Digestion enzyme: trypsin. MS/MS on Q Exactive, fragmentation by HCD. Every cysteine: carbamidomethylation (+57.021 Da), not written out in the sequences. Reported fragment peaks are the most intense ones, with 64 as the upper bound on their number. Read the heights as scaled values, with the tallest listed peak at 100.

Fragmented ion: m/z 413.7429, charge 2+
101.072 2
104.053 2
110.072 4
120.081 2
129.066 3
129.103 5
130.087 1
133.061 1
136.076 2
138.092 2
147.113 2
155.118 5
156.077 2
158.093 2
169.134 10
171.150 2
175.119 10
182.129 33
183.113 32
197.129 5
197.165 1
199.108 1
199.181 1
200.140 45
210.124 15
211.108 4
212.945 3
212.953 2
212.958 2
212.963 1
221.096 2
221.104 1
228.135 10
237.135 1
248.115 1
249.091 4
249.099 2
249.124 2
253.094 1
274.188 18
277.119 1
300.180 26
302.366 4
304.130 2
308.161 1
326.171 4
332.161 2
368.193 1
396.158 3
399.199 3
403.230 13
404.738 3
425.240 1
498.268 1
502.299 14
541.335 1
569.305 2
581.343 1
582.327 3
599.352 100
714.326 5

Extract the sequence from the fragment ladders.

The precursor has m/z 413.7429 and charge 2+, which gives a neutral mass of 825.471 Da.

y series | from C-terminus | start H2O + H+ (19.018):
y1 175.119: +156.101 = R
y2 274.188: +99.069 = V
y3 403.230: +129.042 = E
y4 502.299: +99.069 = V
y5 599.352: +97.053 = P
The gap from the last y ion to the whole peptide (MH+) is 227.13, which corresponds to tentatively A + R, or L/I + N, or Q + V, order unknown

From these steps alone: {227.13}PVEVR.

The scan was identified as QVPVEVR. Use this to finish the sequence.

227.13: QV, 227.127 by calculation
Total: 825.471 Da calculated, 825.471 Da from the precursor.

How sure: high
Identified fragments: 175.119 (y1) | 274.188 (y2) | 403.230 (y3) | 502.299 (y4) | 599.352 (y5) | 300.180 (y5²⁺) | 228.135 (b2) | 158.093 (y1-NH3) | 581.343 (y5-H2O) | 582.327 (y5-NH3) | 210.124 (b2-H2O) | 211.108 (b2-NH3) | 308.161 (b3-NH3) | 101.072 (a1) | 200.140 (a2) | 404.738 (precursor-H2O²⁺) | 169.134 (internal-VP-CO) | 197.129 (internal-VP) | 326.171 (internal-PVE) | 425.240 (internal-VPVE)